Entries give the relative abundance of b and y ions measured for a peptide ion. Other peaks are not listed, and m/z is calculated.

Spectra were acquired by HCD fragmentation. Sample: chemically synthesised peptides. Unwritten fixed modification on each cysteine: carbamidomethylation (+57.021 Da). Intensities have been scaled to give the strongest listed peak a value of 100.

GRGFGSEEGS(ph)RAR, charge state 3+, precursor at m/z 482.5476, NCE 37
175.119: 100 (y1) | 201.632: 7 (y3++) | 214.130: 22 (b2) | 246.156: 29 (y2) | 418.220: 10 (b4) |
475.241: 49 (b5) | 562.273: 67 (b6) | 691.316: 90 (b7) | 820.358: 27 (b8)

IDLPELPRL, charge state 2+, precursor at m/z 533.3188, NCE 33
229.118: 30 (b2) | 342.202: 3 (b3) | 362.721: 51 (y6++) | 385.256: 11 (y3) | 419.263: 4 (y7++) |
498.340: 18 (y4) | 627.382: 19 (y5) | 724.435: 100 (y6) | 837.519: 14 (y7) | 952.546: 15 (y8)

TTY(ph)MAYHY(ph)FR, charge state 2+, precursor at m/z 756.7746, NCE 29
175.119: 13 (y1) | 203.103: 17 (b2) | 322.187: 20 (y2) | 433.173: 4 (y5++) | 446.132: 43 (b3) |
468.692: 3 (y6++) | 534.212: 15 (y7++) | 565.217: 52 (y3) | 577.173: 18 (b4) | 648.210: 13 (b5) |
655.727: 82 (y8++) | 702.276: 69 (y4) | 706.251: 49 (y9++) | 865.339: 100 (y5) | 936.376: 84 (y6) |
948.332: 13 (b7) | 1067.417: 56 (y7) | 1191.362: 4 (b8) | 1310.447: 36 (y8) | 1338.430: 4 (b9)